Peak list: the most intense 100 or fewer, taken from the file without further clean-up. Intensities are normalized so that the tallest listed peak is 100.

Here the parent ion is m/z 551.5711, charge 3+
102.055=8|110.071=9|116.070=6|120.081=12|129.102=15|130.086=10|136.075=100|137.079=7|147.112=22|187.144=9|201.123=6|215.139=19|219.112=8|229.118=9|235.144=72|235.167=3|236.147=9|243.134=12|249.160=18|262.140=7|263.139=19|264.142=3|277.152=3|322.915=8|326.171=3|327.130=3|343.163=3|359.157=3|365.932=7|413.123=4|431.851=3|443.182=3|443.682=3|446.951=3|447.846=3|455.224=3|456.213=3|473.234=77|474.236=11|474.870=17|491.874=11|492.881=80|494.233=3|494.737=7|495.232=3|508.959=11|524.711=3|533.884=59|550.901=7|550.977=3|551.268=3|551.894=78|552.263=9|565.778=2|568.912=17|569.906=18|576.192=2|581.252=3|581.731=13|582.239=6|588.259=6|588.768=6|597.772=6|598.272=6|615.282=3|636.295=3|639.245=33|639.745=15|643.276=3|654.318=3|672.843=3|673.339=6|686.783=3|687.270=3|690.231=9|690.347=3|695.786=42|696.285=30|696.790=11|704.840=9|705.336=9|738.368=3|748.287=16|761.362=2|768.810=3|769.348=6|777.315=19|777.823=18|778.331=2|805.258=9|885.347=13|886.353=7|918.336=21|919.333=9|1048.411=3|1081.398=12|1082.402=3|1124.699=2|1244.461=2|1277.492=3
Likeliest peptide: VYIDNYHC(cam)DPNDK
Certainty: 0.99
Other possibilities: -
Formula: C71H101N19O25S
Precursor mass error: -1.3 ppm
Intensity explained: 53%
Cleavages seen: 11 of 12
Protein match: Mucin-2 (MUC2, Q02817)
Location: 4630-4642
Organism: Homo sapiens
Precursor neutral mass: 1651.691 Da
Peak annotations:
147.112	y1
262.140	y2
473.234	y4
588.259	y5
748.287	y6
885.347	y7
443.182	y7^2
1048.411	y8
524.711	y8^2
581.731	y9^2
1277.492	y10
639.245	y10^2
695.786	y11^2
777.315	y12^2
263.139	b2
129.102	y1-H2O
130.086	y1-NH3
359.157	y3-NH3
455.224	y4-H2O
456.213	y4-NH3
686.783	y11-H2O^2
768.810	y12-NH3^2
235.144	a2
201.123	int(ID-CO)
229.118	int(ID)
249.160	int(YI-CO)
277.152	int(YI)
327.130	int(DPN)
343.163	int(IDN)
413.123	int(HC(cam)D)
110.071	immonium H
136.075	immonium Y
137.079	immonium Y isotope
236.147	a2 isotope
264.142	b2 isotope
443.682	y7^2 isotope
474.236	y4 isotope
639.745	y10^2 isotope
696.285	y11^2 isotope
696.790	y11^2 2nd isotope
777.823	y12^2 isotope
778.331	y12^2 2nd isotope
886.353	y7 isotope

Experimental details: Species: Homo sapiens. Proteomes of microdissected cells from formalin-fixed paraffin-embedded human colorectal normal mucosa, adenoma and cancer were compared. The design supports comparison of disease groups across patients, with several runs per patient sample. The peptide ions were fragmented by HCD.